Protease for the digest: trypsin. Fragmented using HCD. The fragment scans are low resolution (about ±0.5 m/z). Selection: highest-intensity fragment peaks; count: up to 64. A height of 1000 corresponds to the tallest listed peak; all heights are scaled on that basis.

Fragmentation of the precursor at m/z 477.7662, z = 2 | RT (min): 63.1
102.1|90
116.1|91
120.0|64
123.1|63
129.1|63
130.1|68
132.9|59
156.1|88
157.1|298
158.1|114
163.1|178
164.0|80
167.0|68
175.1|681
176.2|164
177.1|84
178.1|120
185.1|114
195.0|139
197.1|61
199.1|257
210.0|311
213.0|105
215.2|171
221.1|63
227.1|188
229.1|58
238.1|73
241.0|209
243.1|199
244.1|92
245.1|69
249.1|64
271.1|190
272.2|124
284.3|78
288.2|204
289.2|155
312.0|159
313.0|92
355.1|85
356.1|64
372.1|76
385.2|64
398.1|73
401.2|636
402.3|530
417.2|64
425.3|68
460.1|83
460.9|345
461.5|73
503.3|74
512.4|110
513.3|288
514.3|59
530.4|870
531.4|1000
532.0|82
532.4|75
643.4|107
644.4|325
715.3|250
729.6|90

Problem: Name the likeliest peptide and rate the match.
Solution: (-17.03)-QEALELIR
Conf.: 0.99

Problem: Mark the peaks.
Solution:
y1-H2O 157.1
y1 175.1
a2 213.0
b2 241.0
y2 288.2
b3 312.0
y3 401.2
b4 425.3
y4-NH3 513.3
y4-NH3 isotope 514.3
y4 530.4
y5 643.4

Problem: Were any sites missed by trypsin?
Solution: None were missed.